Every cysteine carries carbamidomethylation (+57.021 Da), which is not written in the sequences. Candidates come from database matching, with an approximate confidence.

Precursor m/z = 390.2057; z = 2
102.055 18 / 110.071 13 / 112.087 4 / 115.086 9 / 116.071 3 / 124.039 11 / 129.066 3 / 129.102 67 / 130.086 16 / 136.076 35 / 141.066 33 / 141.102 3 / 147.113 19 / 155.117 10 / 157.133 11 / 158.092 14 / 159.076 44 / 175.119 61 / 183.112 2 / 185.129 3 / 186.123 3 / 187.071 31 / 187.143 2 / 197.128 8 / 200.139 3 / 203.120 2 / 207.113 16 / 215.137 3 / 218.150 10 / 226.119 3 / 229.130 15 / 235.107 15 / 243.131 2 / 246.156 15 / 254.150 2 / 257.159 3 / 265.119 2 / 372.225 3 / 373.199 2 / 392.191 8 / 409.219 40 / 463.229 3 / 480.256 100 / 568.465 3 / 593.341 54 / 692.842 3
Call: GEIAYAR 99%
Calculated monoisotopic mass: 778.3974 Da; Explained intensity: 67%; Cleavages seen: 5 of 6; Organism: Neurospora crassa
Peak assignments: 480.256 (y4) | 175.119 (y1) | 593.341 (y5) | 159.076 (a2) | 409.219 (y3) | 136.076 (imm Y) | 187.071 (b2) | 102.055 (imm E) | 207.113 (internal-AY-CO) | 246.156 (y2) | 229.130 (y2-NH3) | 235.107 (internal-AY) | 158.092 (y1-NH3) | 157.133 (internal-IA-CO) | 392.191 (y3-NH3) | 112.087 (imm R-NH3) | 463.229 (y4-NH3) | 185.129 (internal-IA)

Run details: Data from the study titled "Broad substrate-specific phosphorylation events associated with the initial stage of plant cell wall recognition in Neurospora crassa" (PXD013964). The sample was taken from Neurospora crassa. The sample: strain: FGSC 2489; genotype: wild type; medium: Vogel's salts, pre-grown on 2% sucrose; treatment: glucomannodextrins; dose: 2 mM; time: 2 minute. The peptides come from proteins digested with trypsin. Instrument: Q Exactive.